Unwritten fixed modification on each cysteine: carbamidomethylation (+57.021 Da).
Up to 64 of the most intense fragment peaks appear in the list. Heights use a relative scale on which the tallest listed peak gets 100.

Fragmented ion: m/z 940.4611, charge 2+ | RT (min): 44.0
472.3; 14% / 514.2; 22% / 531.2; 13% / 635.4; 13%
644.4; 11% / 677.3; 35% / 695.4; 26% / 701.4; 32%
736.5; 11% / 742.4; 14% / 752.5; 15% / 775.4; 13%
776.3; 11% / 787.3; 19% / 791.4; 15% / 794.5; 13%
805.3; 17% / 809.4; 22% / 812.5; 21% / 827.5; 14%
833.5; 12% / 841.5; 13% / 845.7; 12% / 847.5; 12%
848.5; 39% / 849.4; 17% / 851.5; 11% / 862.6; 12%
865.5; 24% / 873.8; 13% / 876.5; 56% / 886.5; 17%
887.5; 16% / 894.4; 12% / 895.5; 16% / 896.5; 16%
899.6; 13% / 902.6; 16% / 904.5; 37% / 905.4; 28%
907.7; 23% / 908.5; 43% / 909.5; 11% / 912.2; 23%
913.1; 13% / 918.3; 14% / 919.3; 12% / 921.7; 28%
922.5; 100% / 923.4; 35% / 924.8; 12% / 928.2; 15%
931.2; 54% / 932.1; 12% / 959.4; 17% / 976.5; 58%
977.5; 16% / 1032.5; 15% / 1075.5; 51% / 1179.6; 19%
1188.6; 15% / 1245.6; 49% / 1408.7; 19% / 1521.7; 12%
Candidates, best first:
1. PDSATYGLVQFGLGDSPR [confident]
Modified residues: none
Calculated monoisotopic mass: 1878.9112 Da
Precursor error: -1.9 ppm
Matched intensity: 41%
Observed mass: 1878.908 Da
Cleavage: one end was not made by the enzyme
Assigned peaks: 472.3 -> b5+, 514.2 -> y5-NH3+, 531.2 -> y5+, 635.4 -> b6+, 644.4 -> y6+, 701.4 -> y7+, 787.3 -> b8-H2O+, 805.3 -> b8+, 848.5 -> y8+, 849.4 -> y8+ M+1, 886.5 -> b9-H2O+, 904.5 -> b9+, 931.2 -> precursor-H2O++, 959.4 -> y9-NH3+, 976.5 -> y9+, 977.5 -> y9+ M+1, 1032.5 -> b10+, 1075.5 -> y10+, 1179.6 -> b11+, 1188.6 -> y11+, 1245.6 -> y12+, 1408.7 -> y13+, 1521.7 -> b15+

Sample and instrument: Recorded for this sample: run type: standard; material: synthetic tryptic peptide pool. The instrument in this experiment was Orbitrap Fusion ETD; ions were fragmented by CID. Fragment m/z values are accurate only to about 0.5. Source: synthetic peptides.